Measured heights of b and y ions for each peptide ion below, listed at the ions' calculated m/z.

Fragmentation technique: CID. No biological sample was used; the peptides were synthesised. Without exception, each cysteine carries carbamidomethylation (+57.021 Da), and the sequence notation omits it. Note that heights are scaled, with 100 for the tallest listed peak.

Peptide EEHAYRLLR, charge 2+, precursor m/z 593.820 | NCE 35
[175.119,8%] "y1"
[234.098,1%] "b4^2"
[259.092,1%] "b2"
[279.198,1%] "y4^2"
[288.203,3%] "y2"
[315.630,1%] "b5^2"
[360.729,1%] "y5^2"
[393.680,1%] "b6^2"
[396.151,5%] "b3"
[396.248,5%] "y6^2"
[401.287,7%] "y3"
[450.222,3%] "b7^2"
[464.777,100%] "y7^2"
[467.188,5%] "b4"
[506.764,5%] "b8^2"
[529.299,81%] "y8^2"
[557.388,10%] "y4"
[630.252,2%] "b5"
[720.452,5%] "y5"
[786.353,6%] "b6"
[791.489,4%] "y6"
[899.437,5%] "b7"
[928.548,8%] "y7"
[1012.521,28%] "b8"
[1057.590,1%] "y8"

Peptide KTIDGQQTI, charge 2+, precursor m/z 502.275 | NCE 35
[230.150,3%] "b2"
[233.150,30%] "y2"
[258.145,1%] "b5^2"
[322.174,1%] "b6^2"
[343.234,25%] "b3"
[361.208,13%] "y3"
[386.203,4%] "b7^2"
[436.727,100%] "b8^2"
[458.261,21%] "b4"
[489.267,2%] "y4"
[515.282,4%] "b5"
[546.288,8%] "y5"
[643.341,34%] "b6"
[661.315,16%] "y6"
[771.400,56%] "b7"
[774.399,4%] "y7"
[872.447,51%] "b8"
[875.447,1%] "y8"

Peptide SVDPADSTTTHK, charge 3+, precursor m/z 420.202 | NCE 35
[147.113,1%] "y1"
[187.108,8%] "b2"
[243.637,1%] "y4^2"
[284.172,1%] "y2"
[294.161,1%] "y5^2"
[302.135,2%] "b3"
[337.677,1%] "y6^2"
[385.219,1%] "y3"
[395.190,1%] "y7^2"
[399.187,1%] "b4"
[430.709,1%] "y8^2"
[470.225,1%] "b5"
[479.235,8%] "y9^2"
[486.267,1%] "y4"
[536.749,100%] "y10^2"
[556.746,1%] "b11^2"
[585.251,1%] "b6"
[586.283,1%] "y11^2"
[587.315,1%] "y5"
[672.284,1%] "b7"
[674.347,1%] "y6"
[773.331,1%] "b8"
[789.374,1%] "y7"
[860.411,1%] "y8"

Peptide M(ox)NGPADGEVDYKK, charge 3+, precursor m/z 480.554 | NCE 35
[138.108,1%] "y2^2"
[147.113,1%] "y1"
[219.639,7%] "y3^2"
[262.086,12%] "b2"
[275.208,1%] "y2"
[277.153,2%] "y4^2"
[319.107,4%] "b3"
[326.687,20%] "y5^2"
[391.208,2%] "y6^2"
[416.160,2%] "b4"
[419.719,65%] "y7^2"
[477.232,1%] "y8^2"
[487.197,2%] "b5"
[512.751,10%] "y9^2"
[553.298,22%] "y4"
[561.277,57%] "y10^2"
[589.788,100%] "y11^2"
[602.224,8%] "b6"
[646.810,23%] "y12^2"
[647.274,23%] "b12^2"
[652.366,23%] "y5"
[659.245,2%] "b7"
[781.409,1%] "y6"
[788.288,7%] "b8"
[838.430,3%] "y7"
[887.356,1%] "b9"
[953.457,1%] "y8"
[1002.383,2%] "b10"
[1024.495,1%] "y9"
[1121.547,1%] "y10"
[1165.447,1%] "b11"

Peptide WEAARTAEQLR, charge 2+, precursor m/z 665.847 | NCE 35
[288.203,3%] "y2"
[316.129,6%] "b2"
[358.180,1%] "b6^2"
[359.198,1%] "y6^2"
[387.166,3%] "b3"
[416.262,23%] "y3"
[437.249,2%] "y7^2"
[458.203,2%] "b4"
[458.220,2%] "b8^2"
[472.767,3%] "y8^2"
[508.286,100%] "y9^2"
[522.249,1%] "b9^2"
[545.304,3%] "y4"
[572.807,3%] "y10^2"
[578.791,1%] "b10^2"
[614.305,6%] "b5"
[616.341,8%] "y5"
[715.352,1%] "b6"
[717.389,19%] "y6"
[786.389,4%] "b7"
[873.490,1%] "y7"
[915.432,29%] "b8"
[944.527,1%] "y8"
[1015.564,1%] "y9"
[1043.490,10%] "b9"
[1156.575,15%] "b10"

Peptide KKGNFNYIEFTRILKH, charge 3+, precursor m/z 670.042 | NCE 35
[199.132,1%] "y3^2"
[257.197,1%] "b2"
[284.172,1%] "y2"
[288.169,1%] "b5^2"
[314.219,1%] "b3"
[345.190,1%] "b6^2"
[384.248,1%] "y6^2"
[397.256,1%] "y3"
[426.722,1%] "b7^2"
[428.262,1%] "b4"
[457.782,2%] "y7^2"
[483.264,1%] "b8^2"
[510.340,1%] "y4"
[522.303,1%] "y8^2"
[547.785,1%] "b9^2"
[575.330,1%] "b5"
[578.846,1%] "y9^2"
[621.319,1%] "b10^2"
[660.377,1%] "y10^2"
[689.373,1%] "b6"
[717.399,1%] "y11^2"
[767.489,1%] "y6"
[790.933,1%] "y12^2"
[806.436,3%] "b13^2"
[847.954,1%] "y13^2"
[852.436,1%] "b7"
[862.978,24%] "b14^2"
[876.465,15%] "y14^2"
[914.557,1%] "y7"
[927.025,100%] "b15^2"
[940.513,14%] "y15^2"
[965.520,1%] "b8"
[1043.600,1%] "y8"
[1094.563,1%] "b9"
[1156.684,1%] "y9"
[1241.631,1%] "b10"
[1319.747,1%] "y10"
[1342.679,1%] "b11"
[1498.780,1%] "b12"
[1580.858,1%] "y12"
[1611.864,1%] "b13"
[1724.948,1%] "b14"

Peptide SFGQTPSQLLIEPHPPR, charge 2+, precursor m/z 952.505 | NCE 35
[272.172,1%] "y2"
[292.129,1%] "b3"
[369.224,43%] "y3"
[420.188,2%] "b4"
[506.283,3%] "y4"
[521.235,8%] "b5"
[600.348,2%] "y10^2"
[603.336,100%] "y5"
[618.288,1%] "b6"
[692.391,18%] "y12^2"
[705.320,2%] "b7"
[732.379,70%] "y6"
[742.915,21%] "y13^2"
[768.396,1%] "b14^2"
[833.379,3%] "b8"
[835.455,32%] "y15^2"
[845.463,35%] "y7"
[865.449,1%] "b16^2"
[946.463,1%] "b9"
[958.547,14%] "y8"
[1059.547,7%] "b10"
[1071.631,18%] "y9"
[1172.631,17%] "b11"
[1199.690,6%] "y10"
[1286.722,6%] "y11"
[1301.674,24%] "b12"
[1383.774,83%] "y12"
[1398.726,1%] "b13"
[1484.822,10%] "y13"
[1535.785,46%] "b14"
[1612.881,1%] "y14"
[1632.838,2%] "b15"
[1669.902,1%] "y15"
[1729.891,1%] "b16"

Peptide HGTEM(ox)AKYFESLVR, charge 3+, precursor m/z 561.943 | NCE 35
[175.119,6%] "y1"
[195.088,11%] "b2"
[213.093,2%] "b4^2"
[274.187,4%] "y2"
[286.610,2%] "b5^2"
[296.135,4%] "b3"
[302.177,1%] "y5^2"
[322.129,1%] "b6^2"
[386.176,5%] "b7^2"
[387.271,7%] "y3"
[425.178,13%] "b4"
[457.243,13%] "y7^2"
[467.708,22%] "b8^2"
[474.303,51%] "y4"
[521.290,13%] "y8^2"
[556.809,2%] "y9^2"
[572.213,12%] "b5"
[603.346,56%] "y5"
[605.763,8%] "b10^2"
[630.326,25%] "y10^2"
[643.250,46%] "b6"
[649.280,3%] "b11^2"
[694.848,26%] "y11^2"
[705.822,6%] "b12^2"
[745.371,34%] "y12^2"
[750.414,85%] "y6"
[755.356,9%] "b13^2"
[771.345,25%] "b7"
[773.882,100%] "y13^2"
[913.478,88%] "y7"
[934.409,1%] "b8"
[1041.573,2%] "y8"
[1081.477,1%] "b9"
[1112.610,2%] "y9"
[1210.520,1%] "b10"

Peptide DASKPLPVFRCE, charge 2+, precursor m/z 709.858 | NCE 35
[274.103,1%] "b3"
[308.091,1%] "y2"
[355.198,1%] "b7^2"
[402.198,1%] "b4"
[404.195,1%] "y6^2"
[460.737,1%] "y7^2"
[464.192,3%] "y3"
[478.266,1%] "b9^2"
[499.251,1%] "b5"
[509.263,1%] "y8^2"
[556.317,1%] "b10^2"
[573.310,8%] "y9^2"
[611.261,4%] "y4"
[612.335,4%] "b6"
[616.826,7%] "y10^2"
[636.332,4%] "b11^2"
[652.345,22%] "y11^2"
[807.382,26%] "y6"
[808.456,10%] "b8"
[920.466,3%] "y7"
[955.525,2%] "b9"
[1017.519,100%] "y8"
[1111.626,1%] "b10"
[1145.614,1%] "y9"
[1232.646,1%] "y10"
[1271.656,1%] "b11"